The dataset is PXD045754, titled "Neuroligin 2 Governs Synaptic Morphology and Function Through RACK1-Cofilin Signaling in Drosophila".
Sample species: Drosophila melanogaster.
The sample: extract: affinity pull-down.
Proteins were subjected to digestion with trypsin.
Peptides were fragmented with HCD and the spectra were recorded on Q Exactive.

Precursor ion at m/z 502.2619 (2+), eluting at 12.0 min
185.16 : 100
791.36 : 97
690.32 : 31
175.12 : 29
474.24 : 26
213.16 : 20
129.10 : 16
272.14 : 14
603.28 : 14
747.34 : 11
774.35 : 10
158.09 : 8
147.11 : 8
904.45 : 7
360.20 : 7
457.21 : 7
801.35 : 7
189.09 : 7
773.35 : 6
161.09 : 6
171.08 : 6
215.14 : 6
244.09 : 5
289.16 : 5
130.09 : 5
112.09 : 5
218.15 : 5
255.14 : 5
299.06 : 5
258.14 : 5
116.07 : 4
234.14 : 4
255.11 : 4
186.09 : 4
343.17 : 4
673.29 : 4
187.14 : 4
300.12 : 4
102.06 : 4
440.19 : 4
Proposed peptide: VITSENANR
P(correct): 0.99
Formula: C40H70N14O16
Precursor error: -0.2 ppm
Matched intensity: 82%
Source protein: Glutamate dehydrogenase, mitochondrial (Gdh, P54385)
Protein positions: 379-387
Order taken from the database: none
Peak labels:
185.16 : 100 [a2]
791.36 : 97 [y7]
690.32 : 31 [y6]
175.12 : 29 [y1]
474.24 : 26 [y4]
213.16 : 20 [b2]
129.10 : 16 [none]
272.14 : 14 [y2-NH3]
603.28 : 14 [y5]
747.34 : 11 [none]
774.35 : 10 [none]
158.09 : 8 [y1-NH3]
147.11 : 8 [none]
904.45 : 7 [y8]
360.20 : 7 [y3]
457.21 : 7 [y4-NH3]
801.35 : 7 [none]
189.09 : 7 [internal-TS]
773.35 : 6 [y7-H2O]
161.09 : 6 [internal-TS-CO]
171.08 : 6 [internal-TS-H2O]
215.14 : 6 [internal-IT]
244.09 : 5 [internal-EN]
289.16 : 5 [y2]
130.09 : 5 [none]
112.09 : 5 [immonium R-NH3]
218.15 : 5 [none]
255.14 : 5 [none]
299.06 : 5 [none]
258.14 : 5 [none]
116.07 : 4 [none]
234.14 : 4 [none]
255.11 : 4 [none]
186.09 : 4 [internal-NA]
343.17 : 4 [y3-NH3]
673.29 : 4 [y6-NH3]
187.14 : 4 [internal-IT-CO]
300.12 : 4 [none]
102.06 : 4 [immonium E]
440.19 : 4 [none]